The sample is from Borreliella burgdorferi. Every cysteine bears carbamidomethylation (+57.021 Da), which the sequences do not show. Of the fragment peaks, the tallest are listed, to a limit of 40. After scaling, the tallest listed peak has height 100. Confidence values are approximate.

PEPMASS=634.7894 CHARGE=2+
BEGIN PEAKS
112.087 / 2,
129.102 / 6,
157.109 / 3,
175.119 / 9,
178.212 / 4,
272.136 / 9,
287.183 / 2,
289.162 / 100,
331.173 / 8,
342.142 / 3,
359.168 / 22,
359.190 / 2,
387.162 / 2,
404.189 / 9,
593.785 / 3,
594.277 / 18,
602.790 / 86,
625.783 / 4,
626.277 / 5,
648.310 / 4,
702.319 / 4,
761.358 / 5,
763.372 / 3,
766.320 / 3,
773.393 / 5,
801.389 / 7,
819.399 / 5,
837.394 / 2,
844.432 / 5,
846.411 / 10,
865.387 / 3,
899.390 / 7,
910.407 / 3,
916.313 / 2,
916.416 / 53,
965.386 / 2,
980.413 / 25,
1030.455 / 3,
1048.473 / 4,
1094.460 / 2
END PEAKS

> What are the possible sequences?
RSDM[Oxidation]PYVN[Deamidated]NR, 0.99

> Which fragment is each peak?
y1+ +R at 175.119, y2+ +N at 289.162, y3+ +N[Deamidated] at 404.189, y6+ +PYV at 763.372, y7+ +M[Oxidation] at 910.407, b3+ +RSD at 359.168, b6+ +M[Oxidation]PY at 766.320, b7+ +V at 865.387, b8+ +N[Deamidated] at 980.413, b9+ +N at 1094.460, y1-H2O+ at 157.109, y2-NH3+ at 272.136, y3-NH3+ at 387.162, y7-CH4SO+ at 846.411, y9-CH4SO+ at 1048.473, b3-NH3+ at 342.142, b6-CH4SO+ at 702.319, b7-CH4SO+ at 801.389, b8-CH4SO+ at 916.416, b9-CH4SO+ at 1030.455, a3+ at 331.173, a7+ at 837.394, p-CH4SO++ at 602.790, p-H2O++ at 625.783, p-NH3++ at 626.277, immonium R-NH3 at 112.087

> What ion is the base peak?
m/z 289.162 corresponds to y2+, i.e. the last 2 residues (NR), charge 1+.

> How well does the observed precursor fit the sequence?
Since the calculated m/z is 634.7880, the error works out to +2.1 ppm.

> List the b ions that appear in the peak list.
b3, b6, b7, b8 and b9.

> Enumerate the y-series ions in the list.
y1, y2, y3, y6 and y7.